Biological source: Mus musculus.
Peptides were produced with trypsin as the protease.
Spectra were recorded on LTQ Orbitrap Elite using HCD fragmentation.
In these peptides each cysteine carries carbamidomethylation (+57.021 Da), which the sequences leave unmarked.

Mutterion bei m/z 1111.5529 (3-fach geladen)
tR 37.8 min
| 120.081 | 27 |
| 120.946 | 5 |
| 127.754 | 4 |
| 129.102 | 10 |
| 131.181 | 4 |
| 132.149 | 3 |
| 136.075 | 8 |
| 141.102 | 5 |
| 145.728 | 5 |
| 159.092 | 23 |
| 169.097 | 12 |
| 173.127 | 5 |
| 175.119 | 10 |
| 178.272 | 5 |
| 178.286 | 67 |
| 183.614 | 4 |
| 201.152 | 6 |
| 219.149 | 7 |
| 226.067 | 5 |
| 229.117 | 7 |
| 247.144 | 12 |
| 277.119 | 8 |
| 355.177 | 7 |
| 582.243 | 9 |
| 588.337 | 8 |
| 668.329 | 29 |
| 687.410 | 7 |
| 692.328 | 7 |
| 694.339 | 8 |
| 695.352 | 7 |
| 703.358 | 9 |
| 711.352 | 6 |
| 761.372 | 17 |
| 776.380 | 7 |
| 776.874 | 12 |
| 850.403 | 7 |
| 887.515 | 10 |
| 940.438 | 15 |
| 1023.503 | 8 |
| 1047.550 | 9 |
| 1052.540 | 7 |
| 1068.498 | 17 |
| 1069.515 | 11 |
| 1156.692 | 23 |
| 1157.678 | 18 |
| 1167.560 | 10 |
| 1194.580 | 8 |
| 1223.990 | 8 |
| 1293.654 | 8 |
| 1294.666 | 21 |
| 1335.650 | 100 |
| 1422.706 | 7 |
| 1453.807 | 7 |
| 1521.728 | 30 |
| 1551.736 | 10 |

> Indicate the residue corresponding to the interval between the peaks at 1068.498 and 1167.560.
The match is valine (V): gap 99.062, residue mass 99.068.

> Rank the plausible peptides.
- VFIEDVSKEFVEEFIWPAVQSSALYEDR (99%)

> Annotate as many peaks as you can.
imm(F) 120.081, imm(Y) 136.075, internal PA-CO 141.102, imm(W) 159.092, internal PA 169.097, y_1 175.119, a_2 219.149, internal VE 229.117, b_2 247.144, internal EF 277.119, internal WPA 355.177, y_4 582.243, y_12 2+ 668.329, b_6 703.358, y_13 2+ 761.372, b_13 2+ 776.380, y_8 940.438, b_9 1047.550, y_9 1068.498, y_10 1167.560, b_10 1194.580, b_11 1293.654, y_12 1335.650, b_12 1422.706, y_13 1521.728, b_13 1551.736

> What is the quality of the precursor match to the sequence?
Taking 1111.5502 as the calculated m/z, the error equals +2.4 ppm.

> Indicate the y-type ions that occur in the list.
y1, y4, y8, y9, y10, y12 and y13.